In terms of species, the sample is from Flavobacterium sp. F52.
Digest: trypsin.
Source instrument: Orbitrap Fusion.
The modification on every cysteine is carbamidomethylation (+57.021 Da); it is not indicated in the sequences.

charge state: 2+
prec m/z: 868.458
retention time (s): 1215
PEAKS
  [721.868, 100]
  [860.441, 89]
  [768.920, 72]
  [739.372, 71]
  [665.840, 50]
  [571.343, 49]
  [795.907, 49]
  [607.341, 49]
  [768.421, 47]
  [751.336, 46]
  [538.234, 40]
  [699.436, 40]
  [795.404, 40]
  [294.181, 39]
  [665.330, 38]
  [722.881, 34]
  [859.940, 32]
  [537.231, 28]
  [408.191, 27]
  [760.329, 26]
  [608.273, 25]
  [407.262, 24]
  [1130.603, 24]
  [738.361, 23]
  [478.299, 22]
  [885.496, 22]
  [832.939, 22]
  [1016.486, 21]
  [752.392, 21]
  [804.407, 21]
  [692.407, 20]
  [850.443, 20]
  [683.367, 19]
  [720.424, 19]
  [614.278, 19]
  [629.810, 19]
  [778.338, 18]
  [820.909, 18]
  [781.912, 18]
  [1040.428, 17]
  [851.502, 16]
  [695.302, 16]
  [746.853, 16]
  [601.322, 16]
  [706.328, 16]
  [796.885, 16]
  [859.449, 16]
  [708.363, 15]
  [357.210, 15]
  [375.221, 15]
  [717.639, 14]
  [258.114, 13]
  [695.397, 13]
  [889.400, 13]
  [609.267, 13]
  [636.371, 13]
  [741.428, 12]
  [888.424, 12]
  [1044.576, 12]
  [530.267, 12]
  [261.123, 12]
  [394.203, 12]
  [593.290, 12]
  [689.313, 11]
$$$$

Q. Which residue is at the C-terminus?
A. Lysine, i.e. K.

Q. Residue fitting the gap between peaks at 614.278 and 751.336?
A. The spacing of 137.058 matches histidine (H), whose residue mass is 137.059.

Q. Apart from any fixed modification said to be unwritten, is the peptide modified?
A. Negative.

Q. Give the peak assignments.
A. 294.181 (y2+) | 407.262 (y3+) | 478.299 (y4+) | 607.341 (y5+) | 720.424 (y6+) | 683.367 (y11++) | 768.421 (y13++) | 832.939 (y14++) | 614.278 (b6+) | 751.336 (b7+) | 1016.486 (b9+) | 629.810 (b11++) | 665.330 (b12++) | 721.868 (b13++) | 795.404 (b14++) | 859.449 (parent-H2O++) | 859.940 (parent-NH3++) | 768.920 (y13++ 13C) | 795.907 (b14++ 13C)

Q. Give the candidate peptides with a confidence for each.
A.
- AEGINEHHKIEAIFK (prob. 99%)

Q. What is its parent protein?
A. Histidine biosynthesis bifunctional protein HisB (hisB, A0AAC9D575, Flavobacterium anhuiense), residues 338 to 352.